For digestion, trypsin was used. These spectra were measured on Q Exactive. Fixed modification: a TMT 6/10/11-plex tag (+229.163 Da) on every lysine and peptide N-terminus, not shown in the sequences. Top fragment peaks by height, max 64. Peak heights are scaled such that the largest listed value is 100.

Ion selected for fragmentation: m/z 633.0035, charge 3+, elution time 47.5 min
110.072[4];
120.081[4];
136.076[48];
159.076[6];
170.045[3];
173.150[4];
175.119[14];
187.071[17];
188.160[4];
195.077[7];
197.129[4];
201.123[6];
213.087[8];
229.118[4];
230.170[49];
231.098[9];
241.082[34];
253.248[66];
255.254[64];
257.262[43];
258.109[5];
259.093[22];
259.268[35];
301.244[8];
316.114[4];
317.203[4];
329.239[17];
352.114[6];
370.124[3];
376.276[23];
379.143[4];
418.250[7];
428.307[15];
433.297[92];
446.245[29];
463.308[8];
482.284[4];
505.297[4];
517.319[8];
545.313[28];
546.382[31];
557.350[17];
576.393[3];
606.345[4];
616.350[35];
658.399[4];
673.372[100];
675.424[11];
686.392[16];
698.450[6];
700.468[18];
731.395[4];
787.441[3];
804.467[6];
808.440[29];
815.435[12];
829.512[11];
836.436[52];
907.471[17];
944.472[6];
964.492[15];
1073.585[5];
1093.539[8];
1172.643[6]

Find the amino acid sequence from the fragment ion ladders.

The precursor ion (m/z 633.0035, charge 3+) has a neutral mass of 1895.989 Da.

We read the y series from the C-terminus, starting from water plus a proton (19.018):
y1 376.276: +357.258 = K(+229.16)
y2 433.297: +57.021 = G
y3 546.382: +113.085 = L/I
y4 675.424: +129.042 = E
y5 804.467: +129.043 = E
Spacing between the final y ion and MH+: 1092.53 = an unresolved gap

b series from the N-terminal end, starting value H+ (1.007):
b1 317.203: +316.196 = S with the terminal +229.16
b2 446.245: +129.042 = E
b3 545.313: +99.068 = V
b4 616.350: +71.037 = A
b5 673.372: +57.022 = G
b6 836.436: +163.064 = Y
b7 907.471: +71.035 = A
b8 964.492: +57.021 = G
b9 1093.539: +129.047 = E

SEVAGYAGEEELGK matches; calculated mass 1895.988 Da. Caveat: nothing in these steps tells L from I.

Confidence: high
Interpreted peaks:
376.276: y1
433.297: y2
546.382: y3
675.424: y4
804.467: y5
317.203: b1
446.245: b2
545.313: b3
616.350: b4
673.372: b5
836.436: b6
907.471: b7
964.492: b8
1093.539: b9
658.399: y4-NH3
787.441: y5-NH3
418.250: a2
517.319: a3
808.440: a6
159.076: internal GE-CO
187.071: internal GE
201.123: internal EV-CO
229.118: internal EV
231.098: internal EE-CO
241.082: internal EE-H2O
258.109: internal AGE
259.093: internal EE
316.114: internal GEE
136.076: Imm-Y
230.170: cleaved tag